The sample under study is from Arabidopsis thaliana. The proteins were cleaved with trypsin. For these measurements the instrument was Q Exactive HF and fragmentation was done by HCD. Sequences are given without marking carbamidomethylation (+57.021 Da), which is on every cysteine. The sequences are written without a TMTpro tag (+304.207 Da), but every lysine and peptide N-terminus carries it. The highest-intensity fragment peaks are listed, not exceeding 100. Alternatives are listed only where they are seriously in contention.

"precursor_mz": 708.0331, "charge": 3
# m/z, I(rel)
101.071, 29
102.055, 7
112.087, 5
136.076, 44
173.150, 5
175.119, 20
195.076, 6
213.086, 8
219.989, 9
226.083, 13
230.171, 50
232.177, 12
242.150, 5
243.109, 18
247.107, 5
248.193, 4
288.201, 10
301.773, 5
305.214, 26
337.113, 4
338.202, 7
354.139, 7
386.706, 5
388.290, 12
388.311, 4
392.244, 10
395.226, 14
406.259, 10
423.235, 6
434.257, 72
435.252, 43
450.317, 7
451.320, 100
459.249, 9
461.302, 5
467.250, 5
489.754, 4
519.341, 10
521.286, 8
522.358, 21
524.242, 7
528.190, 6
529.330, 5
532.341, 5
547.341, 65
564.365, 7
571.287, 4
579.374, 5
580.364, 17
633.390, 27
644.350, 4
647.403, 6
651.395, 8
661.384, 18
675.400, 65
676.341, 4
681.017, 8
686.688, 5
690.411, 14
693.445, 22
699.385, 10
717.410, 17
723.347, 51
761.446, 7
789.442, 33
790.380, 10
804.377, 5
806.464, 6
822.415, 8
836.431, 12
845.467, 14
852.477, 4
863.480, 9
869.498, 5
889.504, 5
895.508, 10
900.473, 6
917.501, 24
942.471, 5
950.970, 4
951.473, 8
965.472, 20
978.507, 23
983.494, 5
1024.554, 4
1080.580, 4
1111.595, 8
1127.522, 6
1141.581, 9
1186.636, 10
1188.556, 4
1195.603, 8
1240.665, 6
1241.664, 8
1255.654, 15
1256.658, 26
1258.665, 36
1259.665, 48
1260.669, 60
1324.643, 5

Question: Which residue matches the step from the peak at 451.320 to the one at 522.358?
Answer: Gap: 71.038 | Match: alanine (A) | Residue mass: 71.037

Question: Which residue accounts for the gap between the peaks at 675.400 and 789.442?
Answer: Gap: 114.042 | Match: asparagine (N) | Residue mass: 114.043

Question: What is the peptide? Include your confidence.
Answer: EIQNQYDEM[+15.9949]EAK
P(correct): 0.90
Next best: n/a

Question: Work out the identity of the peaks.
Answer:
| m/z | ion |
|---|---|
| 101.07 | Q immonium |
| 102.06 | E immonium |
| 136.08 | Y immonium |
| 305.21 | whole tag |
| 406.26 | a1 |
| 434.26 | b1 |
| 451.32 | y1 |
| 519.34 | a2 |
| 522.36 | y2 |
| 529.33 | b2-H2O |
| 547.34 | b2 |
| 633.39 | y3-H2O |
| 647.40 | a3 |
| 651.40 | y3 |
| 675.40 | b3 |
| 686.69 | precursor-CH4SO³⁺ |
| 761.45 | a4 |
| 789.44 | b4 |
| 863.48 | y5-CH4SO |
| 889.50 | a5 |
| 900.47 | b5-NH3 |
| 917.50 | b5 |
| 978.51 | y6-CH4SO |
| 1324.64 | b8 |
Further peaks fit a co-eluting peptide: SESDIEK, 2+, precursor 708.40. Ions: b2 521.29, y2 580.36, y3 693.45, b4 723.35, b5 836.43, y5 895.51, b6 965.47, y6 1024.55